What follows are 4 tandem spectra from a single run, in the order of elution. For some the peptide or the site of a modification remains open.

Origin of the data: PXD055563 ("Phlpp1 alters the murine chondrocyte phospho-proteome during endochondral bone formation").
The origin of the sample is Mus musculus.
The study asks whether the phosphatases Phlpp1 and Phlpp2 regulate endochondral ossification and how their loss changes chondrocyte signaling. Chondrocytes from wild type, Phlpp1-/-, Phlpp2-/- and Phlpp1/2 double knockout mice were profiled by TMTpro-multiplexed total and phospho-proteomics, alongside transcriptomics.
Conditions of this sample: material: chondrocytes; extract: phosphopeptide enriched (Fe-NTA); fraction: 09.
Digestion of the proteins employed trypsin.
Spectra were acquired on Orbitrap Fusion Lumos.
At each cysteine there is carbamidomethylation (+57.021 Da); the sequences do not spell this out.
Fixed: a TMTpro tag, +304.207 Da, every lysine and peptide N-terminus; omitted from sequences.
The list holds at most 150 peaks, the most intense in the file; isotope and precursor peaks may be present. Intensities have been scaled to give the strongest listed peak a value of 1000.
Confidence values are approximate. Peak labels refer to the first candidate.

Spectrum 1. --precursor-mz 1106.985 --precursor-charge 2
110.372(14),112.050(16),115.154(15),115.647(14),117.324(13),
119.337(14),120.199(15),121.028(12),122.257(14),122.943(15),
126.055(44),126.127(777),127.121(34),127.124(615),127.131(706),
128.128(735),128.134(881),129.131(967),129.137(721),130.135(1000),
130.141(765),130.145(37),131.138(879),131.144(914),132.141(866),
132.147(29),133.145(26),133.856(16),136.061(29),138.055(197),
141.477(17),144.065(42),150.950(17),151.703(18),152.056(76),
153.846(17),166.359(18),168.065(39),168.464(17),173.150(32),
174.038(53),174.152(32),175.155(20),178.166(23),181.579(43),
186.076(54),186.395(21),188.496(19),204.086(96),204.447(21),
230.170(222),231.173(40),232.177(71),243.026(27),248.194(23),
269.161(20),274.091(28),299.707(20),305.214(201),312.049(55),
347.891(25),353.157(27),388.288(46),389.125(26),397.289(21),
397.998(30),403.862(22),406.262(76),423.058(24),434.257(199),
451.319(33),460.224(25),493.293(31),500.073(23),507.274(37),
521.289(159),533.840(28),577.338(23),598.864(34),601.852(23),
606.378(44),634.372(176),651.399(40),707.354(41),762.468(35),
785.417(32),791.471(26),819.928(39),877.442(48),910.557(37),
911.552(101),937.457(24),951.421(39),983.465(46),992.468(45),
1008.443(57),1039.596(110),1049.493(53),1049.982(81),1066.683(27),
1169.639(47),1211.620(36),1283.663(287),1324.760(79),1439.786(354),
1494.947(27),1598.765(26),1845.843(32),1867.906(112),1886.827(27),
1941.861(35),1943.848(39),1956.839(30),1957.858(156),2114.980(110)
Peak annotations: reporter at 126.127 | reporter at 127.121 | reporter at 127.124 | reporter at 127.131 | reporter at 128.128 | reporter at 128.134 | reporter at 129.131 | reporter at 129.137 | reporter at 130.135 | reporter at 130.141 | reporter at 130.145 | reporter at 131.138 | reporter at 131.144 | reporter at 132.141 | reporter at 132.147 | reporter at 133.145 | intact tag at 305.214 | a1 at 406.262 | b1 at 434.257 | a2 at 493.293 | b2 at 521.289 | a3 at 606.378 | b3 at 634.372 | internal-SLKE at 762.468 | b4 at 1066.683 | b6 at 1324.760 | b7 at 1439.786 | b11-H3PO4 at 1867.906
Candidates: {"ESLKEEDES(ph)DDDN": "99%"}

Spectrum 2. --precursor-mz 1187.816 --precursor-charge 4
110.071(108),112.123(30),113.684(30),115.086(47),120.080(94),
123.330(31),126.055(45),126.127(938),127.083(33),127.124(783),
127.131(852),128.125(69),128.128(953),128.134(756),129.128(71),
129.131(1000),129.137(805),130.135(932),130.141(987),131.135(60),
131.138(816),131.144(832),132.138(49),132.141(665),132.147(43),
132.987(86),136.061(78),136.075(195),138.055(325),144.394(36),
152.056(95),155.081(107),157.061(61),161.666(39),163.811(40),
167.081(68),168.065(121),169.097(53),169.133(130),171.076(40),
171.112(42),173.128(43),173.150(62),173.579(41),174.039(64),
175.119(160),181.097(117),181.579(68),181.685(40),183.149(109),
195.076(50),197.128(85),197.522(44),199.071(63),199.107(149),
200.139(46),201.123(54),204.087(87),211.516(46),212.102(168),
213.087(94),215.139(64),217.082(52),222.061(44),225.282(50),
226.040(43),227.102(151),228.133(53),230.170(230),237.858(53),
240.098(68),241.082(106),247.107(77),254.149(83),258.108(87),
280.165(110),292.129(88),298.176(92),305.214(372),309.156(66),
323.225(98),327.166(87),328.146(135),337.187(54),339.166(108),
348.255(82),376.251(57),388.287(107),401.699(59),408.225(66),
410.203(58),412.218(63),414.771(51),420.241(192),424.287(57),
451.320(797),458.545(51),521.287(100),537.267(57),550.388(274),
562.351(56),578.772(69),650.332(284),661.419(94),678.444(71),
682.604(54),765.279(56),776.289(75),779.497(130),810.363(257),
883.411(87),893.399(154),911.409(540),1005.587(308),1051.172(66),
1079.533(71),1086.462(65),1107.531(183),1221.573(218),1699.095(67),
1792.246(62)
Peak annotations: reporter at 126.127 | reporter at 127.124 | reporter at 127.131 | reporter at 128.125 | reporter at 128.128 | reporter at 128.134 | reporter at 129.128 | reporter at 129.131 | reporter at 129.137 | reporter at 130.135 | reporter at 130.141 | reporter at 131.135 | reporter at 131.138 | reporter at 131.144 | reporter at 132.138 | reporter at 132.141 | reporter at 132.147 | Imm-Y at 136.075 | internal-GGP at 212.102 | internal-PVG at 254.149 | internal-TPV-H2O at 280.165 | internal-TPV at 298.176 | intact tag at 305.214 | internal-PTQ-H2O at 309.156 | internal-PTQ at 327.166 | internal-PVGGP at 408.225 | b1 at 420.241 | y1 at 451.320 | b2 at 521.287 | y2 at 550.388 | b3 at 650.332 | y3-NH3 at 661.419 | y3 at 678.444 | y4 at 779.497 | b4 at 810.363 | a5 at 883.411 | b5-H2O at 893.399 | b5 at 911.409 | y6 at 1005.587 | a7 at 1079.533 | b7 at 1107.531 | b9 at 1221.573
Candidates: {"DTECTPVGGPLS(ph)LEQVQN(deam)GNDTPTQVEYQEAPETQVK": "60%", "DTECTPVGGPLS(ph)LEQVQNGN(deam)DTPTQVEYQEAPETQVK": "10%", "anything else": "30%"}

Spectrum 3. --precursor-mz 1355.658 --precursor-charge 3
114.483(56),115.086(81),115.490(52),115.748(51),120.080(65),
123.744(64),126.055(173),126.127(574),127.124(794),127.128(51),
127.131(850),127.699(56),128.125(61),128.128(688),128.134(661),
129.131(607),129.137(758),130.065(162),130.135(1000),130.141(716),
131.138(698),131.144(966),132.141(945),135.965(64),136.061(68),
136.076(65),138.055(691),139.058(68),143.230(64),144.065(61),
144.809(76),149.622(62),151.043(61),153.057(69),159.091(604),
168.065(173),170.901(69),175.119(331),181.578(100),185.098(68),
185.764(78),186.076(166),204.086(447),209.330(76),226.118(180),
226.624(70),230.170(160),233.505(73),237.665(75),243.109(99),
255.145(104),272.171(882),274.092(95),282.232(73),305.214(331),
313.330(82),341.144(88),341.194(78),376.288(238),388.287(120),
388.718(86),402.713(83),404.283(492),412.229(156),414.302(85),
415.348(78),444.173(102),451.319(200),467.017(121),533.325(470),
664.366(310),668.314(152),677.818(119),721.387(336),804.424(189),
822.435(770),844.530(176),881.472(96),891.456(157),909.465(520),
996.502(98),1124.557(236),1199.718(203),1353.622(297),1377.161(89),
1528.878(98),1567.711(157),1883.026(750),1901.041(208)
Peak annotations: reporter at 126.127 | reporter at 127.124 | reporter at 127.128 | reporter at 127.131 | reporter at 128.125 | reporter at 128.128 | reporter at 128.134 | reporter at 129.131 | reporter at 129.137 | reporter at 130.135 | reporter at 130.141 | reporter at 131.138 | reporter at 131.144 | reporter at 132.141 | Imm-W at 159.091 | y1 at 175.119 | internal-PQ at 226.118 | internal-QN at 243.109 | y2-NH3 at 255.145 | y2 at 272.171 | intact tag at 305.214 | y3-H3PO4 at 341.194 | a1 at 376.288 | b1 at 404.283 | y4-H3PO4 at 412.229 | internal-NDVD at 444.173 | b2 at 533.325 | b3 at 664.366 | b4 at 721.387 | b5-H2O at 804.424 | b5 at 822.435 | y5-H3PO4 at 844.530 | a6 at 881.472 | b6-H2O at 891.456 | b6 at 909.465 | b7 at 996.502 | b8 at 1124.557 | y8-H3PO4 at 1199.718 | b10 at 1353.622 | b12 at 1567.711
Candidates: {"VEMGTSSQNDVDMSWIPQETLNQINKAS(ph)PR isolated at M+1": "85%", "VEMGTSSQNDVDMS(ph)WIPQETLN(deam)QINKASPR": "5%"}

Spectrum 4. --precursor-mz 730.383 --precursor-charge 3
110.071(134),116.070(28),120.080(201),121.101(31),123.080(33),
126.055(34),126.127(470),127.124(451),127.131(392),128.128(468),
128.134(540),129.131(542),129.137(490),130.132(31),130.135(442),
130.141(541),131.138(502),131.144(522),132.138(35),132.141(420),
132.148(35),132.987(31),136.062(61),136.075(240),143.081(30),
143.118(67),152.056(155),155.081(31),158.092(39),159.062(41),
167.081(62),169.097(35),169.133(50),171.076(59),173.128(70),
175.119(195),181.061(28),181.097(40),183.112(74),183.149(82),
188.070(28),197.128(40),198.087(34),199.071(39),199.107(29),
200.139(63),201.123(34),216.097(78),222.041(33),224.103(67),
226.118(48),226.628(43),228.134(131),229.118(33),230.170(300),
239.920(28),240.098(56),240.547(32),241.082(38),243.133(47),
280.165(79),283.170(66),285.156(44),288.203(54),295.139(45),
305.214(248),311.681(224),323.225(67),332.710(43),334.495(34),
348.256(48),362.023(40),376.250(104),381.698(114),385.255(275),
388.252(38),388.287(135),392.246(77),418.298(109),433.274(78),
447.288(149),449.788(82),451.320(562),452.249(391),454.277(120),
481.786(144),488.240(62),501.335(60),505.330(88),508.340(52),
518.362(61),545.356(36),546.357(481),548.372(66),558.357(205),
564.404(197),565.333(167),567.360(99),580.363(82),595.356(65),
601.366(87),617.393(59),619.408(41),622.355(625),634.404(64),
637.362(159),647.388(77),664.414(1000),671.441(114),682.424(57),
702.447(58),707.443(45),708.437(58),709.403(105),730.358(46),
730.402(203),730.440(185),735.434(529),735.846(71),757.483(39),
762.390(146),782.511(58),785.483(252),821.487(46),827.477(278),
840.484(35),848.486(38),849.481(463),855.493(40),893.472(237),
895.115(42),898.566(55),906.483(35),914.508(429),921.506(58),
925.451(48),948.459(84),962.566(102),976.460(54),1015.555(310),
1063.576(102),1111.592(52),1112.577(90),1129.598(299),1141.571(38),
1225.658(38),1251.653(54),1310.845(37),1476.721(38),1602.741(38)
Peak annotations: reporter at 126.127 | reporter at 127.124 | reporter at 127.131 | reporter at 128.128 | reporter at 128.134 | reporter at 129.131 | reporter at 129.137 | reporter at 130.132 | reporter at 130.135 | reporter at 130.141 | reporter at 131.138 | reporter at 131.144 | reporter at 132.138 | reporter at 132.141 | reporter at 132.148 | Imm-Y at 136.075 | y1-NH3 at 158.092 | y1 at 175.119 | internal-NT-H2O at 198.087 | internal-LN-CO at 200.139 | internal-NT at 216.097 | internal-LN at 228.134 | internal-GLN at 285.156 | y2 at 288.203 | intact tag at 305.214 | y6-H3PO4^2+ at 332.710 | y6^2+ at 381.698 | y3 at 385.255 | b1 at 452.249 | y4-H3PO4 at 454.277 | b2-CH4SO at 501.335 | b3-CH4SO at 558.357 | b2 at 565.333 | y5-H3PO4 at 567.360 | b3 at 622.355 | y6-H3PO4 at 664.414 | b4-CH4SO at 671.441 | a4 at 707.443 | b4 at 735.434 | y6 at 762.390 | b5-CH4SO at 785.483 | a5 at 821.487 | y7-H3PO4 at 827.477 | b5 at 849.481 | b6-CH4SO at 898.566 | y8-H3PO4 at 914.508 | y7 at 925.451 | b6 at 962.566 | y9-H3PO4 at 1015.555 | y10-H3PO4 at 1129.598
Candidates: {"M(ox)LGLNLNTSYPLS(ph)PLR": "99%"}